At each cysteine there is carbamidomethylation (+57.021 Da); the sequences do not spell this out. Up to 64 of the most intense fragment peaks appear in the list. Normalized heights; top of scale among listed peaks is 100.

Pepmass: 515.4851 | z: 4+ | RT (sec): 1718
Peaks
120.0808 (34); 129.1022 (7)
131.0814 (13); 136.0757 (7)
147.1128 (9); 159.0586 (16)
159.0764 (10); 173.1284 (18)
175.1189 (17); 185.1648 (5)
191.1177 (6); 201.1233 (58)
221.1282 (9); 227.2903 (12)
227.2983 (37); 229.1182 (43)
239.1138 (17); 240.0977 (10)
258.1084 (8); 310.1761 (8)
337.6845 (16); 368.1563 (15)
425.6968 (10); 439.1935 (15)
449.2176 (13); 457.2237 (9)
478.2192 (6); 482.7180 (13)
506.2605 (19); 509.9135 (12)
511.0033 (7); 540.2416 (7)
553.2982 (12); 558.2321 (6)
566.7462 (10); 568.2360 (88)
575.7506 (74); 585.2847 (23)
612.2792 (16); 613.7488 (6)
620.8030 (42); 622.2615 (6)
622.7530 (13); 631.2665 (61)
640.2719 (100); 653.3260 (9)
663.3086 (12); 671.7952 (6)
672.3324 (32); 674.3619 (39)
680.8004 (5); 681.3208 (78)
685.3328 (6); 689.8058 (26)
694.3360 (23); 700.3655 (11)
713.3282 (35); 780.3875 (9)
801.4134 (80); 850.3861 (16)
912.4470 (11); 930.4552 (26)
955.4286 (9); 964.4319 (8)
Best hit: none found
Observed mass: 2057.911 Da

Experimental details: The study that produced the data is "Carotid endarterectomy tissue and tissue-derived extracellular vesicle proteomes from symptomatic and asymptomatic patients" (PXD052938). The sample is from Homo sapiens. The digestion used trypsin. These are HCD spectra acquired on Orbitrap Exploris 480.